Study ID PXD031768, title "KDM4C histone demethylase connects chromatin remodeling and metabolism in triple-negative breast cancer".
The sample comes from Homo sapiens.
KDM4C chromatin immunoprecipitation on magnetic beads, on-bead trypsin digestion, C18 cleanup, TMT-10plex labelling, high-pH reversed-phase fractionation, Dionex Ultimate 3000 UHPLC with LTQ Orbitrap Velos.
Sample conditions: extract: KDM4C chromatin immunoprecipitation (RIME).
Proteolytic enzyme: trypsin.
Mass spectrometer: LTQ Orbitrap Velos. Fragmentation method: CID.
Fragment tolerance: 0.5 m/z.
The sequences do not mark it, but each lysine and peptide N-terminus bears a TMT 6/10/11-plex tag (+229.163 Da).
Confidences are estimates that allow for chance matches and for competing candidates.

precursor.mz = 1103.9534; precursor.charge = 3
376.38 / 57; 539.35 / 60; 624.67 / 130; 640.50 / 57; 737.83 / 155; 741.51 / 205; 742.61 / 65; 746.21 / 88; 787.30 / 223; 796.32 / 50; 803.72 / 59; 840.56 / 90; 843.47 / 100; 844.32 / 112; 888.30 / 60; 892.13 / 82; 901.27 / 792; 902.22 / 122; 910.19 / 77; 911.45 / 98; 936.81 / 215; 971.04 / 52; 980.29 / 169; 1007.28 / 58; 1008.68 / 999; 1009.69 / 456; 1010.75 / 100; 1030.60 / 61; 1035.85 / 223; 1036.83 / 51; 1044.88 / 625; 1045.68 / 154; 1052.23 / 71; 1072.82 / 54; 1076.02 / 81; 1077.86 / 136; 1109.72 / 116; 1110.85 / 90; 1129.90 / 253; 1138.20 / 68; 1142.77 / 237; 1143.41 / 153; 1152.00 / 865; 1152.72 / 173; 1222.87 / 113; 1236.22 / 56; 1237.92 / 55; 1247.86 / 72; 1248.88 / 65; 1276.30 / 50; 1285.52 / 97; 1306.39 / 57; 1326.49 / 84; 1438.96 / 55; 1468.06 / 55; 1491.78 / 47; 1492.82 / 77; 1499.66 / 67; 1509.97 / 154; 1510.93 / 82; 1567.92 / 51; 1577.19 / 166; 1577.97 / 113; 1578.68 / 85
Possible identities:
1. T[Dehydrated]FTVTEKPEVIDASELTPAVTTYK	long shot
2. TFT[Dehydrated]VTEKPEVIDASELTPAVTTYK	long shot
3. TFTVT[Dehydrated]EKPEVIDASELTPAVTTYK	long shot
4. TFTVTE[Dehydrated]KPEVIDASELTPAVTTYK	long shot
Taxon: Streptococcus sp.
Peak assignments (first sequence):
mz,ion
376.38,y_1
539.35,y_2
624.67,b_7(2+)
640.50,y_3
737.83,b_9(2+)
741.51,y_4
742.61,y_4 M+1
787.30,b_10(2+)
840.56,y_5
843.47,b_11(2+)
892.13,b_12-18(2+)
901.27,b_12(2+)
910.19,y_15-18(2+)
936.81,b_13(2+)
971.04,b_14-18(2+)
980.29,b_14(2+)
1008.68,y_7
1009.69,y_7 M+1
1035.85,b_15-18(2+)
1044.88,b_15(2+)
1109.72,y_8
1110.85,y_8 M+1
1142.77,b_17-18(2+)
1152.00,b_17(2+)
1222.87,y_9
1247.86,b_7
1248.88,b_7 M+1
1276.30,b_20-18(2+)
1285.52,b_20(2+)
1438.96,y_11
1468.06,b_23(2+)
1499.66,y_23(2+)
1509.97,y_12
1510.93,y_12 M+1